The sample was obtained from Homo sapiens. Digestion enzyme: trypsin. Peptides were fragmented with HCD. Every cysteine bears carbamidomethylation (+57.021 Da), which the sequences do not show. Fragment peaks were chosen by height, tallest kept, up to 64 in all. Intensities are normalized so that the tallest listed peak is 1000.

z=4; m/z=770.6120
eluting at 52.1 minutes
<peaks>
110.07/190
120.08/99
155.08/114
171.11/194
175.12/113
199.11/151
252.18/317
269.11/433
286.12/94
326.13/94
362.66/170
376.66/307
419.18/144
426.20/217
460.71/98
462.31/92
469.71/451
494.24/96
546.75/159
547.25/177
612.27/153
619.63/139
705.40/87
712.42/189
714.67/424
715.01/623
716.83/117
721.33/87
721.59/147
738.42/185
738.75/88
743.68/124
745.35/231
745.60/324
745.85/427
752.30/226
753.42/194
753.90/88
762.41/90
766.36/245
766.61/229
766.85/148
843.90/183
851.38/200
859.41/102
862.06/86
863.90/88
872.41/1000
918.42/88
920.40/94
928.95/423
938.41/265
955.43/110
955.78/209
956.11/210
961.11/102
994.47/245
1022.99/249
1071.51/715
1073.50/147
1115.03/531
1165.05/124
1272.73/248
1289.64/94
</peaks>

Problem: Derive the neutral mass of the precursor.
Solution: 3078.419 Da. Working: subtract the proton mass 1.00728 from the m/z, then multiply by 4.

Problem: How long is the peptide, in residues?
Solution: Residue count: 26.

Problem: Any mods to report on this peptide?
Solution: None.

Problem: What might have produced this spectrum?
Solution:
- TPQCQHVSPGMLGSINRNDCDKYVFR	0.99

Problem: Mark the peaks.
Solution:
872.41	y14 2+
1071.51	y18 2+
715.01	y18 3+ M+1
1115.03	y19 2+
469.71	b8 2+
745.85	y25 4+ M+2
714.67	y18 3+
928.95	y15 2+
745.60	y25 4+ M+1
376.66	b6 2+
938.41	b8
1022.99	y17 2+
994.47	y16 2+
745.35	y25 4+
752.30	b6
426.20	b7 2+
851.38	b7
171.11	a2
110.07	imm H
712.42	y5
843.90	y13 2+
547.25	b10 2+ M+1
546.75	b10 2+
612.27	b11 2+
199.11	b2
619.63	y15 3+
743.68	y19 3+
155.08	int PG
175.12	y1
961.11	y24 3+
120.08	imm F
460.71	b8-H2O 2+
494.24	y7 2+
286.12	int PGM
920.40	b8-H2O
863.90	y14-NH3 2+
918.42	y23 3+